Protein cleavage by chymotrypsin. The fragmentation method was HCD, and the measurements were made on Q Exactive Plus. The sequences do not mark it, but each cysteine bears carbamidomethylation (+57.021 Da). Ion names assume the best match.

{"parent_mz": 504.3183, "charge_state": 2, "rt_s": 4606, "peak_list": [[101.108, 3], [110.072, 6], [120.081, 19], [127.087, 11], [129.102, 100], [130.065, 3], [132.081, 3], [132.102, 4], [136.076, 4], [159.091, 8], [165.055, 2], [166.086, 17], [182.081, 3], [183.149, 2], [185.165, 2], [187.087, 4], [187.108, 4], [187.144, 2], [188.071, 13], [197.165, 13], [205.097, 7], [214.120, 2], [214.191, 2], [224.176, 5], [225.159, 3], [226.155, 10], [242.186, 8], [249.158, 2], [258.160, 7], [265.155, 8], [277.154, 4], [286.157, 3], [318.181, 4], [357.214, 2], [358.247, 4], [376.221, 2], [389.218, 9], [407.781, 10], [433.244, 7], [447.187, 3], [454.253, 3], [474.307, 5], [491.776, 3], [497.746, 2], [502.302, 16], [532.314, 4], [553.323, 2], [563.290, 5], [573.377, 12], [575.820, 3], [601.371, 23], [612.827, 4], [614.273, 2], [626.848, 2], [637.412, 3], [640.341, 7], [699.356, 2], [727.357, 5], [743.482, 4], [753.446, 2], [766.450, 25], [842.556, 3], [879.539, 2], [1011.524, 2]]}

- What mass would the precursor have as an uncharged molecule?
  Applying (m/z − 1.00728) × 2 yields 1006.622 Da.

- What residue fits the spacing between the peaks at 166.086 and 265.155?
  The difference is 99.069, which corresponds to valine (V), residue mass 99.068.

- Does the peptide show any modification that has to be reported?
  No.

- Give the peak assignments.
  101.108 a1 | 120.081 immonium F | 136.076 immonium Y | 166.086 y1 | 214.191 a2 | 224.176 b2-H2O | 225.159 b2-NH3 | 242.186 b2 | 265.155 y2 | 376.221 int(YIV) | 389.218 int(PKY) | 502.302 int(IPKY) | 601.371 int(PKYIV) | 743.482 b6 | 766.450 y6 | 842.556 b7 | 879.539 y7

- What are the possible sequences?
  KIPKYIVF
Assignment confidence: secure

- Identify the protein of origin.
  Medium-chain acyl-CoA ligase ACSF2, mitochondrial (ACSF2, Q96CM8), residues 581 to 588.

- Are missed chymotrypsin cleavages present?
  Number missed: 1, directly after Y5.